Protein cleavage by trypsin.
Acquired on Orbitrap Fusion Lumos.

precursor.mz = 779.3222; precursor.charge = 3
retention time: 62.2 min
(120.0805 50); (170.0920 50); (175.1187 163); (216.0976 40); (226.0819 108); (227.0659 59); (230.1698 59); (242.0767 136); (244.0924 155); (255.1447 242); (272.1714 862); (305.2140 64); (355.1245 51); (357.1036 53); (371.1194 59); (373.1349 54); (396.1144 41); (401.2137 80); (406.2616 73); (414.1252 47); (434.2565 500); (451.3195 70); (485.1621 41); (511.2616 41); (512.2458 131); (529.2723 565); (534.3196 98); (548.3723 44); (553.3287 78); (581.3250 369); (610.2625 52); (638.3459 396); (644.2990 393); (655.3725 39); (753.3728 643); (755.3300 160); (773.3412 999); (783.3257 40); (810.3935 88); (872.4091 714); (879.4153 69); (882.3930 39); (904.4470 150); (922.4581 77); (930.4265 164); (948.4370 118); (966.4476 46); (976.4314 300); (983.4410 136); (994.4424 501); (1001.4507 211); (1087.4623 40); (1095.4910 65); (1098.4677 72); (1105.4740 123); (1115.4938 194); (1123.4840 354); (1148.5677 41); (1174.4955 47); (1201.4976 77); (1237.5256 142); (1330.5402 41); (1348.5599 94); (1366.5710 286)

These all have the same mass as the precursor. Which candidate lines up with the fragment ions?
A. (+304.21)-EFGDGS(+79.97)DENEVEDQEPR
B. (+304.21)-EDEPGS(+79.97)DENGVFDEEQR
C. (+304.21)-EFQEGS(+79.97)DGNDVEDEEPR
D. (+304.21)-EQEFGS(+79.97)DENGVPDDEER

Answer A: (+304.21)-EFGDGS(+79.97)DENEVEDQEPR.

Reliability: near certain, 99%
Identified fragments: 175.1187 -> y1 +R; 272.1714 -> y2 +P; 401.2137 -> y3 +E; 529.2723 -> y4 +Q; 644.2990 -> y5 +D; 773.3412 -> y6 +E; 872.4091 -> y7 +V; 1001.4507 -> y8 +E; 1115.4938 -> y9 +N; 434.2565 -> b1 +(+304.21)-E; 581.3250 -> b2 +F; 638.3459 -> b3 +G; 753.3728 -> b4 +D; 810.3935 -> b5 +G; 255.1447 -> y2-NH3; 511.2616 -> y4-H2O; 512.2458 -> y4-NH3; 755.3300 -> y6-H2O; 983.4410 -> y8-H2O; 1098.4677 -> y9-NH3; 879.4153 -> b6-H3PO4; 994.4424 -> b7-H3PO4; 1123.4840 -> b8-H3PO4; 1237.5256 -> b9-H3PO4; 1366.5710 -> b10-H3PO4; 406.2616 -> a1; 553.3287 -> a2; 216.0976 -> int. EN-CO; 226.0819 -> int. EN-H2O; 244.0924 -> int. EN; 355.1245 -> int. ENE-H2O; 373.1349 -> int. ENE; 120.0805 -> F immonium; 305.2140 -> tag ion